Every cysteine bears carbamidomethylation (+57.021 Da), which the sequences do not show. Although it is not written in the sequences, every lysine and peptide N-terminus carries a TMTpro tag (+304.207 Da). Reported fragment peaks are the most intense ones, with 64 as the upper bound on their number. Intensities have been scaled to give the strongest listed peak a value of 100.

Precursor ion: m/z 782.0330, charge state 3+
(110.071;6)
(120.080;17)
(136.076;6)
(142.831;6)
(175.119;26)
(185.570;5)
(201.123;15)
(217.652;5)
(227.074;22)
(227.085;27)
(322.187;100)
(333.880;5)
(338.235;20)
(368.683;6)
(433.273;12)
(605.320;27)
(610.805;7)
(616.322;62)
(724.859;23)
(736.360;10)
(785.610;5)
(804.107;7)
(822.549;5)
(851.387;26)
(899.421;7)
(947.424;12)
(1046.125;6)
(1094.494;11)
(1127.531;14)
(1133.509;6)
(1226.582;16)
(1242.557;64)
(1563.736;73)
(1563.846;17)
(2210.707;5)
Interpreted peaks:
m/z 175.119: y1 +R
m/z 616.322: y6
m/z 947.424: y9 +SED
m/z 1094.494: y10 +F
m/z 433.273: b1 +Q
m/z 605.320: b3 +GD
m/z 736.360: b4 +M
m/z 851.387: b5 +D
m/z 120.080: immonium F
Ranked matches:
1. QGDMDQATVFSEDPAAMAR: strong, 90%
PTMs: only the fixed ones
Theoretical neutral mass: 2343.0796 Da
Mass error: -1.0 ppm
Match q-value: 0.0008
Order taken from the database: G2-D3, Q6-V9, S11-D13, P14-A18

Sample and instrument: Proteolysis was carried out with trypsin. The instrument was Orbitrap Exploris 480. The peak lists were processed by MaxQuant, which moves fragments of known charge to their 1+ m/z.